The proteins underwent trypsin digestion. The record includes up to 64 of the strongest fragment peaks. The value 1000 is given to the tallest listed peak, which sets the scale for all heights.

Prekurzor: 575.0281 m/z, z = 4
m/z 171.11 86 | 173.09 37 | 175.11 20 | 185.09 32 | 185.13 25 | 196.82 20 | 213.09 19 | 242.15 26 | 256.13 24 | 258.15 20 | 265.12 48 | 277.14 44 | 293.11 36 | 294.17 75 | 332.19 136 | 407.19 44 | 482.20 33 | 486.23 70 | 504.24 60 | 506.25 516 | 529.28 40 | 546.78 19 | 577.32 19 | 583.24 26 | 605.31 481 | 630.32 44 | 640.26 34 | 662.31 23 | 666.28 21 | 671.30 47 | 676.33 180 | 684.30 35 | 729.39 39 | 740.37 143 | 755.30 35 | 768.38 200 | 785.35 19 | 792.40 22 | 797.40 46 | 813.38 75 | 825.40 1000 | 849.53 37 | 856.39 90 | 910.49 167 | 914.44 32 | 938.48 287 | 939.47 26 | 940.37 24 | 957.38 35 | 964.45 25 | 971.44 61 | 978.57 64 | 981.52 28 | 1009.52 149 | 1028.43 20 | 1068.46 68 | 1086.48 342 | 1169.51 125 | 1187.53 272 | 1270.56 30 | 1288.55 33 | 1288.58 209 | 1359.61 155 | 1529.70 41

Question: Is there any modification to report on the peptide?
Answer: Affirmative: deamidation on N12.

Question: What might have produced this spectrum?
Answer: HRPDVYGLATTN(deam)GTHATGDGQK
Confidence: high

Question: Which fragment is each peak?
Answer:
171.11  internal GL
173.09  internal AT
185.09  internal PD-CO
185.13  internal LA
213.09  internal PD
242.15  internal GLA
258.15  y2-NH3
277.14  b2-NH3
294.17  b2
332.19  y3
407.19  y8 2+
486.23  y10 2+
504.24  y5
506.25  b4
546.78  b10-H2O 2+
577.32  a5
605.31  b5
671.30  y14-H2O 2+
676.33  y7
768.38  b6
797.40  a7
813.38  y8
825.40  b7
910.49  a8
914.44  y9
938.48  b8
971.44  y10
981.52  a9
1009.52  b9
1068.46  y11-H2O
1086.48  y11
1169.51  y12-H2O
1187.53  y12
1270.56  y13-H2O
1288.58  y13
1359.61  y14
1529.70  y16

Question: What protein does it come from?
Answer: fumarate reductase (NADH) (SMACR_05782, A0A8S8ZKZ3), residues 209 to 230.

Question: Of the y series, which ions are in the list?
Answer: y3, y5, y7, y8, y9, y10, y11, y12, y13, y14 and y16.

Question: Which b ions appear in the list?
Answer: b2, b4, b5, b6, b7, b8 and b9.